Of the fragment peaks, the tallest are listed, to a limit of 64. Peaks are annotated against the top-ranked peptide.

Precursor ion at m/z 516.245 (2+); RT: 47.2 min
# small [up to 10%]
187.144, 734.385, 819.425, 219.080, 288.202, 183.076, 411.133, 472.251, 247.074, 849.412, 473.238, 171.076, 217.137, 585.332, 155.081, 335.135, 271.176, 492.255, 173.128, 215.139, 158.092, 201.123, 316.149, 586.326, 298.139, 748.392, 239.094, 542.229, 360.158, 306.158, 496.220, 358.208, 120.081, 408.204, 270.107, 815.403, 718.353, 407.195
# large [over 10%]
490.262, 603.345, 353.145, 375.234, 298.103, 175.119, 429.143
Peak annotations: 155.08 [a2]; 158.09 [y1-NH3]; 173.13 [int(SL-CO)]; 175.12 [y1]; 183.08 [b2]; 201.12 [int(SL)]; 219.08 [int(DM-CO)]; 247.07 [int(DM)]; 270.11 [a3]; 271.18 [y2-NH3]; 288.20 [y2]; 298.10 [b3]; 298.14 [int(LDS-H2O)]; 316.15 [int(LDS)]; 358.21 [y3-NH3]; 360.16 [int(DML)]; 375.23 [y3]; 411.13 [b4-H2O]; 429.14 [b4]; 472.25 [y4-H2O]; 473.24 [y4-NH3]; 490.26 [y4]; 542.23 [b5]; 585.33 [y5-H2O]; 603.35 [y5]; 734.39 [y6]; 849.41 [y7]
Top candidate: [Gln->pyro-Glu]-QADMLDSLR
Chance of being right: 99%
Modifications: cyclisation to pyroglutamate on the N-terminus
Backbone bonds with an ion: 7 of 8
Protein: Transformation/transcription domain-associated protein (TRRAP, Q9Y4A5)
Location: 1821-1829

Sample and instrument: The specimen is from Homo sapiens. Digestion of the proteins employed trypsin. Fragmented using HCD.